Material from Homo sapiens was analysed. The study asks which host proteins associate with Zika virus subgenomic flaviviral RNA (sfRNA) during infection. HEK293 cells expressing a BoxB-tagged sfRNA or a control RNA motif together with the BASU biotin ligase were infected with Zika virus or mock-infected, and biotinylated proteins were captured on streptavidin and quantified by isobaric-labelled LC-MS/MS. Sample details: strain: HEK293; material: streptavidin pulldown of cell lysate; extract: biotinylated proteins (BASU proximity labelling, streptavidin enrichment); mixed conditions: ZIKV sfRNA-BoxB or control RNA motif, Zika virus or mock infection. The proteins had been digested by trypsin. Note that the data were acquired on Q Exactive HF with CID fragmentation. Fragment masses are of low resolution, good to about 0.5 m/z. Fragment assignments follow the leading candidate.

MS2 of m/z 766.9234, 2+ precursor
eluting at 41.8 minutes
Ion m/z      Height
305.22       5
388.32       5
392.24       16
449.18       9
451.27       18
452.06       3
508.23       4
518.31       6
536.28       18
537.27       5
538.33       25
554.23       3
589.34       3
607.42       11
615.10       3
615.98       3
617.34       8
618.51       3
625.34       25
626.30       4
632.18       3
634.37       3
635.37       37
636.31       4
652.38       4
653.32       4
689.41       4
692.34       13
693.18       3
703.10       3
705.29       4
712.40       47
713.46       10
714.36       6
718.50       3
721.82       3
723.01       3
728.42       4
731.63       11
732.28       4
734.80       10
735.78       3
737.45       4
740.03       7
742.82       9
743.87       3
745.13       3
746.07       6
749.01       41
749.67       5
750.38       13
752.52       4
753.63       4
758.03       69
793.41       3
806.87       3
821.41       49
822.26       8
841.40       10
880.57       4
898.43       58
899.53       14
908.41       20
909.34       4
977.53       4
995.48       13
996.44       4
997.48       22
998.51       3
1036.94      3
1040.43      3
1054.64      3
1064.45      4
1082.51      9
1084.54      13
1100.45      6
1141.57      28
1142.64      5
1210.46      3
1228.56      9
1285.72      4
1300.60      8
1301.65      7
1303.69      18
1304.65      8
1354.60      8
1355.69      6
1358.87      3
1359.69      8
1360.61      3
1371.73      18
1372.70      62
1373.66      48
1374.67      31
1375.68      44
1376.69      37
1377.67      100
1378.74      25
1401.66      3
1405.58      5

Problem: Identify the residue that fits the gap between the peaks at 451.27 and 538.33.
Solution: A difference of 87.06 is observed; it matches serine (S), residue mass 87.03.

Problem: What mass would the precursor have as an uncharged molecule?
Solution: A neutral mass of 1531.832 Da follows from (m/z − 1.00728) × 2.

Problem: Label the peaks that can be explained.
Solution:
y1 451.27
y2 538.33
y3 625.34
y4 712.40
y5 841.40
y6 898.43
y7 997.48
y8 1084.54
y9 1141.57
b1 392.24
b2 449.18
b3 536.28
b4 635.37
b5 692.34
b6 821.41
b7 908.41
b8 995.48
b9 1082.51
b3-18 518.31
b4-18 617.34
b8-18 977.53
b9-18 1064.45
a3 508.23
a6 793.41
a4 or y3-18 607.42
precursor-18^2 758.03
b3 iso1 537.27
b4-18 iso1 618.51
y3 iso1 626.30
b4 iso1 636.31
b5 iso1 693.18
y4 iso1 713.46
b6 iso1 822.26
y6 iso1 899.53
b7 iso1 909.34
b8 iso1 996.44
y7 iso1 998.51
y9 iso1 1142.64

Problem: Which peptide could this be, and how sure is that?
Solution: [TMTpro]-SGSVGESSSK[TMTpro]
Confidence: 99%

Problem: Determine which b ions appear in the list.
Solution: b1, b2, b3, b4, b5, b6, b7, b8 and b9.

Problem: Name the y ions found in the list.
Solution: y1, y2, y3, y4, y5, y6, y7, y8 and y9.

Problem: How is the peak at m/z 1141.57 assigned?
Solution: m/z 1141.57 is assigned as y9, that is, the last 9 residues (GSVGESSSK), charge 1+.